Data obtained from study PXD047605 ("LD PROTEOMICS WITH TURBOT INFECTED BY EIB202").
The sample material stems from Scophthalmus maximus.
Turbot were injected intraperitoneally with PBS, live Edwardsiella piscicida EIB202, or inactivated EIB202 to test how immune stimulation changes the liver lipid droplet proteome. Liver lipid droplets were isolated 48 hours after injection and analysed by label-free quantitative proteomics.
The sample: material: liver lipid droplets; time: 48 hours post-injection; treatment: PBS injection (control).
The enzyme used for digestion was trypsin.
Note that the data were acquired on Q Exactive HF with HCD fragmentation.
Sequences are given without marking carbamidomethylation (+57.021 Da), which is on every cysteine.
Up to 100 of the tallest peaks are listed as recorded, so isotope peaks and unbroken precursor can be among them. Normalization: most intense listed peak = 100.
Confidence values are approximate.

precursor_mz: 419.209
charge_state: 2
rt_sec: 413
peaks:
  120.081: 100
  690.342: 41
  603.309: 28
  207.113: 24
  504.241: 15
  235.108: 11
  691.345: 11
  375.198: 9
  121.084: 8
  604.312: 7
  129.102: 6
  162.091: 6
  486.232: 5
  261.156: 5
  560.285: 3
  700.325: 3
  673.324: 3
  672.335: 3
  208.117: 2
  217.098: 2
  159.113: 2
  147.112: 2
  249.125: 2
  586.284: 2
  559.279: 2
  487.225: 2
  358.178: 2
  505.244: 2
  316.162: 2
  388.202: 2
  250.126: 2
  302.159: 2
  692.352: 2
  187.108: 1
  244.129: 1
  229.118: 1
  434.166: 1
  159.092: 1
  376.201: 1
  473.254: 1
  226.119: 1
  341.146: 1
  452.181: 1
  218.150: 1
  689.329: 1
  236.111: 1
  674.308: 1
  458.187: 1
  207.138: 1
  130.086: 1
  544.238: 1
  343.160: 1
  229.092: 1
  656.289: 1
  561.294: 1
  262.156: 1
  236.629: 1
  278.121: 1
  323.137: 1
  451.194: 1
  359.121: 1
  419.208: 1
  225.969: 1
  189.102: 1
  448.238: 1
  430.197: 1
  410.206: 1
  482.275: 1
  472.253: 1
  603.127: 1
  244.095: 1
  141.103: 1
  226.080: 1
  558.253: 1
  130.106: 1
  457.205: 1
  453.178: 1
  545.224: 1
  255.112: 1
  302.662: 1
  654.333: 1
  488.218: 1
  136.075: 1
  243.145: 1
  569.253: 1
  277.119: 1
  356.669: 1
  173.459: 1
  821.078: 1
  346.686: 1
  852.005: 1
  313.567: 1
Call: FSVENNK [confident]
Precursor neutral mass: 836.403 Da
Ions assigned: imm F 120.081 | imm F M+1 121.084 | y1-H2O+ 129.102 | y1-NH3+ 130.086 | y1-H2O+ M+1 130.106 | y1+ 147.112 | internal-SV-CO 159.113 | internal-SV 187.108 | a2+ 207.113 | a2+ M+1 208.117 | b2-H2O+ 217.098 | internal-EN-H2O 226.080 | internal-NN 229.092 | internal-VE 229.118 | b2+ 235.108 | b2+ M+1 236.111 | y2-H2O+ 243.145 | internal-EN 244.095 | y2-NH3+ 244.129 | y2+ 261.156 | y2+ M+1 262.156 | y5++ 302.159 | y5++ M+1 302.662 | b3-H2O+ 316.162 | internal-VEN 343.160 | y3+ 375.198 | y3+ M+1 376.201 | prec-H2O++ 410.206 | prec++ 419.208 | internal-VENN 457.205 | y4-H2O+ 486.232 | y4+ 504.241 | y4+ M+1 505.244 | y5-NH3+ 586.284 | y5+ 603.309 | y5+ M+1 604.312 | y6-H2O+ 672.335 | y6+ 690.342 | y6+ M+1 691.345 | y6+ M+2 692.352